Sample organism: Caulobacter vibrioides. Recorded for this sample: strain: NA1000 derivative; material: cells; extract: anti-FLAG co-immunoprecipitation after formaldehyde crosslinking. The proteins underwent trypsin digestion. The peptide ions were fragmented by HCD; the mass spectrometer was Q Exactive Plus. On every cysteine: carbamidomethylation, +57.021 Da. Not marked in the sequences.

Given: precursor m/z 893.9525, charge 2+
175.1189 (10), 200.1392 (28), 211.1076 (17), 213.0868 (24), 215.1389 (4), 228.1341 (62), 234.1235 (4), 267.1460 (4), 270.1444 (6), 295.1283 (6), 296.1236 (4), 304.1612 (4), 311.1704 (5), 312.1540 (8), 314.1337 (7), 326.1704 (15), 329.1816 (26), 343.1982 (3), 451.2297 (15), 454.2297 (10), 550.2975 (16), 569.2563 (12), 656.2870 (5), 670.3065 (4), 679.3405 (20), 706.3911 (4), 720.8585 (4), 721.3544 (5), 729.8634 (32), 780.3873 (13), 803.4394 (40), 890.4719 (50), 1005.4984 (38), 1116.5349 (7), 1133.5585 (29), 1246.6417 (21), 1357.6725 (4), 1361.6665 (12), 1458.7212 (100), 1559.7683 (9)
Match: NLTPDLQDSPGVVFER
Match confidence: 0.99
Theoretical neutral mass: 1785.8897 Da
Precursor error: +0.4 ppm
Cleavages seen: 13 of 15
Species: Caulobacter vibrioides
Precursor neutral mass: 1785.890 Da
Cleavage: one end was not made by the enzyme
Stretches of unproven order: N1-L2, G11-V12
Fragment matches:
* 175.1189 = y1
* 200.1392 = a2
* 211.1076 = b2-NH3
* 213.0868 = internal PD
* 215.1389 = internal LT
* 228.1341 = b2
* 296.1236 = internal TPD-H2O
* 304.1612 = y2
* 311.1704 = b3-H2O
* 312.1540 = b3-NH3
* 314.1337 = internal TPD
* 326.1704 = internal PDL
* 329.1816 = b3
* 451.2297 = y3
* 454.2297 = internal PDLQ
* 550.2975 = y4
* 569.2563 = internal PDLQD
* 656.2870 = internal PDLQDS
* 706.3911 = y6
* 720.8585 = y13-H2O^2+
* 721.3544 = y13-NH3^2+
* 729.8634 = y13^2+
* 780.3873 = y14^2+
* 803.4394 = y7
* 890.4719 = y8
* 1005.4984 = y9
* 1116.5349 = y10-NH3
* 1133.5585 = y10
* 1246.6417 = y11
* 1361.6665 = y12
* 1458.7212 = y13
* 1559.7683 = y14